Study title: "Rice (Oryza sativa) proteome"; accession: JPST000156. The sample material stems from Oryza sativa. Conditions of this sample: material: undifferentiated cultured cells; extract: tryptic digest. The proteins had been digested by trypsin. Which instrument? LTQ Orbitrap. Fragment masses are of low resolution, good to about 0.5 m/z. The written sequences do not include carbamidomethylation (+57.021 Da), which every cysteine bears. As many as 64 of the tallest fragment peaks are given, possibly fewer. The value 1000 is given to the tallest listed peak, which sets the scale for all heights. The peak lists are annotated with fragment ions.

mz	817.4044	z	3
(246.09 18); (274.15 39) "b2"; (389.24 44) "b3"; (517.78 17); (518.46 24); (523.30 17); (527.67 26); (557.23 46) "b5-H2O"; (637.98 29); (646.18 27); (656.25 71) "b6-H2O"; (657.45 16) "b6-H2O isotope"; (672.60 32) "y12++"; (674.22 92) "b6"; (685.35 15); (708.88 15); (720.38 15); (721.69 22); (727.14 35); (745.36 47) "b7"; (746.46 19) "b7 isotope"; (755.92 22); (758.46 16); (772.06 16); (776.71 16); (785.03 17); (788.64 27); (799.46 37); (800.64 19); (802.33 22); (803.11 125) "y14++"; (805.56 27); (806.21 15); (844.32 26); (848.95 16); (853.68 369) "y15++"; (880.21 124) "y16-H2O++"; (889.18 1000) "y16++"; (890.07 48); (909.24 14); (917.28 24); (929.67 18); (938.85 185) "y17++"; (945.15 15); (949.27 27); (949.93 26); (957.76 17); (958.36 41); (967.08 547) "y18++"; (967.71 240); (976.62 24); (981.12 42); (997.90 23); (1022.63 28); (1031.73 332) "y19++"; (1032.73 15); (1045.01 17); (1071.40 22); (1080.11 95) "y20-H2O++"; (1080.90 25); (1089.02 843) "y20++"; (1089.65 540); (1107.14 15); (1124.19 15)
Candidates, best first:
1. SWDEGVATNFSTTPLKDIFHGK	99%
Modifications: none
Elemental formula: C111H164N28O35
Theoretical neutral mass: 2449.1914 Da
Error: -0.0 ppm
Matched intensity: 69%
Bond coverage: 8 of 21
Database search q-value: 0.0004
Precursor neutral mass: 2449.191 Da
Order taken from the database: S1-W2, N9-F10, S11-K22